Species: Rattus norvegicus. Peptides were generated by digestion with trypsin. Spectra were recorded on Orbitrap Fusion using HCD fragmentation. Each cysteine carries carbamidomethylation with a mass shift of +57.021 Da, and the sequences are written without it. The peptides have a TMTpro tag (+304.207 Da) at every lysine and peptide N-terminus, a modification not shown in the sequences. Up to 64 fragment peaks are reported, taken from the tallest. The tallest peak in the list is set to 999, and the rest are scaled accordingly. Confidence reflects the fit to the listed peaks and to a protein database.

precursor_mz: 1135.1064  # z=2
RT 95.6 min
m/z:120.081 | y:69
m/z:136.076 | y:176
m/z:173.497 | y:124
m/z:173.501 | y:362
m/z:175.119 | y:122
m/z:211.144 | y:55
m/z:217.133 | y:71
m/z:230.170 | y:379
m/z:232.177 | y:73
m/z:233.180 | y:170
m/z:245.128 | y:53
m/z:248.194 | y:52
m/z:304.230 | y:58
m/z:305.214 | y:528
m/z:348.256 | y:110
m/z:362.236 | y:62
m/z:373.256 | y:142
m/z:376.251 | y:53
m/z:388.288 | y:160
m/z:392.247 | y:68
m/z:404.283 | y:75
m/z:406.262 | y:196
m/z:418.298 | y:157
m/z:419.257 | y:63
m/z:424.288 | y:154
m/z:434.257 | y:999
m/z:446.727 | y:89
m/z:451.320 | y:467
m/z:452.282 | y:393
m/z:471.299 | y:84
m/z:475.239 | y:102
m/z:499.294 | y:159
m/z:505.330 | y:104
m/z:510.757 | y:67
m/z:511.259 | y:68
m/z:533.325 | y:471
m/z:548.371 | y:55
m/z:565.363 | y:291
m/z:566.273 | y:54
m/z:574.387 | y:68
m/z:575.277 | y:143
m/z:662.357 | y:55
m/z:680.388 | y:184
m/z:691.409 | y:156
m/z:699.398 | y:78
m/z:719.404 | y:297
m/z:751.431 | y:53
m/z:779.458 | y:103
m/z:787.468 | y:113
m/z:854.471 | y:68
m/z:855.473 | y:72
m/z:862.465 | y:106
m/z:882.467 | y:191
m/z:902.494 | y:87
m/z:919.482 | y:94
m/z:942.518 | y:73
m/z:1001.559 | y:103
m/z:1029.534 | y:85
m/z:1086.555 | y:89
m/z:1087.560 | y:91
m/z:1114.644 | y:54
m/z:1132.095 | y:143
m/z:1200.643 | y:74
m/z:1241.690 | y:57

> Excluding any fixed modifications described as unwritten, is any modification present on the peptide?
No.

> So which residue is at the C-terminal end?
K (lysine).

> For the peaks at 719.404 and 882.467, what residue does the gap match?
The residue mass of tyrosine (Y) is 163.063, which matches the gap of 163.063.

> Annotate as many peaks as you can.
y1	451.320
y2	565.363
y3	680.388
y4	779.458
y5	942.518
b1	434.257
b2	533.325
b3	719.404
b4	882.467
b5	1029.534
b6	1086.555
a1	406.262
a2	505.330
a3	691.409
a4	854.471
immonium F	120.081
immonium Y	136.076
tag ion	305.214
a4 13C	855.473
b6 13C	1087.560

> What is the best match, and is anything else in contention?
EVWYFGLQYVDNK (99%)

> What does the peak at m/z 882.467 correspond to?
The signal at m/z 882.467 corresponds to b4, namely the first 4 residues (EVWY), charge 1+.

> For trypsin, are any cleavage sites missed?
No missed cleavages.